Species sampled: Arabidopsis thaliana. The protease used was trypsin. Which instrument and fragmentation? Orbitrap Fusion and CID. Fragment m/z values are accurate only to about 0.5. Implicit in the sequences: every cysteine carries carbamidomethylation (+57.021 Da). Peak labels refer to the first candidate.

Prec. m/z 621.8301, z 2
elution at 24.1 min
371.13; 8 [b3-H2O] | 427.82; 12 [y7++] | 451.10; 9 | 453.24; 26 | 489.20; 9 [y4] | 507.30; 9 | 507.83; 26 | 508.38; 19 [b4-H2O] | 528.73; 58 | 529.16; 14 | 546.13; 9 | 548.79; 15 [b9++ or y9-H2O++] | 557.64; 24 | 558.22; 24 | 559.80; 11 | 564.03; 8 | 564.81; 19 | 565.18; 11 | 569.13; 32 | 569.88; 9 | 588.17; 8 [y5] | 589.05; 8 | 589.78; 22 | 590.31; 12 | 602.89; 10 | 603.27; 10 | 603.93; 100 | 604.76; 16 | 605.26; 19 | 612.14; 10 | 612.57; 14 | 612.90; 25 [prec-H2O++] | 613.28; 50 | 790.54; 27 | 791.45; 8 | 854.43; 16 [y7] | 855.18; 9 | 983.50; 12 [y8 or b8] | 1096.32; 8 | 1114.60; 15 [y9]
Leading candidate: KMEHEVTQLK (confidence 99%)
Modifications: none | Monoisotopic mass: 1241.6438 Da | Explained intensity: 19% | Cleavages seen: 4 of 9 | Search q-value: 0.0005 | Stretches of unproven order: M2-E3, H4-E5, T7-K10